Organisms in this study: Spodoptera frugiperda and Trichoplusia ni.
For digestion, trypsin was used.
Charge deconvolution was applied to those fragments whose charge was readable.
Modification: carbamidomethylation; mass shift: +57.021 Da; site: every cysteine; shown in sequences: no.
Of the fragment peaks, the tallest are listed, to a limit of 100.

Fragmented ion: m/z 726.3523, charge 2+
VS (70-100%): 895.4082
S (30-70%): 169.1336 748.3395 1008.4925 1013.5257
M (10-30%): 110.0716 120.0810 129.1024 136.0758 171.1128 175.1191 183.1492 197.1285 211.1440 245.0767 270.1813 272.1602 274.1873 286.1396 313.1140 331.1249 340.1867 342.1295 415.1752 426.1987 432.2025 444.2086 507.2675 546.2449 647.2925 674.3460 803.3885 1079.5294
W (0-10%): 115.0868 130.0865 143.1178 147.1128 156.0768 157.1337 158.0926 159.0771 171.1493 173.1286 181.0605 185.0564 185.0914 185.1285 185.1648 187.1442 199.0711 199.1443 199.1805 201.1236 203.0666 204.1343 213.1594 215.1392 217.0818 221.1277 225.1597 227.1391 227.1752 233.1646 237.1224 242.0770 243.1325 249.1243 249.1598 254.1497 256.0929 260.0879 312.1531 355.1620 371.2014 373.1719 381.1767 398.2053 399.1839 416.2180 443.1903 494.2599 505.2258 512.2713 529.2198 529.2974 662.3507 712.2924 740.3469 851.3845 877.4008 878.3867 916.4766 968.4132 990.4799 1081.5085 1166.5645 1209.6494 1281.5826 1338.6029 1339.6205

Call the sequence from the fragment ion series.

Precursor at m/z 726.3523 and 2+, hence neutral mass 1450.690 Da.

y ions in order from the C-terminus, measured from water plus a proton (19.018):
y1 175.1191: +156.1013 = R
y3 432.2025: +257.0834 = a gap consistent with C(+57.02) + P, or E + Q
y4 546.2449: +114.0424 = N
y5 647.2925: +101.0476 = T
y6 748.3395: +101.0470 = T
y7 895.4082: +147.0687 = F
y8 1008.4925: +113.0843 = L/I
y9 1079.5294: +71.0369 = A
y10 1166.5645: +87.0351 = S
y11 1281.5826: +115.0181 = D
y12 1338.6029: +57.0203 = G
MH+ minus the last y ion: 113.09 = L/I

Take a proton (1.007) as the start and read the b series from the N-terminus:
b2 171.1128: +170.1055 = a gap consistent with A + V, or G + L/I
b3 286.1396: +115.0268 = D
b4 373.1719: +87.0323 = S
b5 444.2086: +71.0367 = A

These singly charged ions give only part of the sequence: LGDSALFTTN[257.0834]R. L stands for leucine or isoleucine, which have the same mass.

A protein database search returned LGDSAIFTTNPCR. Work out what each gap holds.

The gap of 257.0834 is PC(cam), calculated 257.083.
Calculated mass 1450.687 Da; observed 1450.690 Da.

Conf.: secure, 99%
Peak assignments:
F immonium	120.08
a2	143.12
internal AI-28	157.13
y1-17	158.09
internal SA	159.08
b2	171.11
y1	175.12
internal DS-18	185.06
internal AI	185.13
internal DS	203.07
internal FT-28	221.13
internal GDS-18	242.08
internal FT	249.12
internal SAI-18	254.15
internal GDS	260.09
internal SAI	272.16
b3	286.14
internal GDSA	331.12
b4-18	355.16
b4	373.17
y3-17	415.18
b5-18	426.20
y3	432.20
b5	444.21
y4-17	529.22
y4	546.24
y5	647.29
y6	748.34
y7-18	877.40
y7-17	878.39
y7	895.41
y8-18	990.48
y8	1008.49
y9	1079.53
y10	1166.56
y11	1281.58
y12	1338.60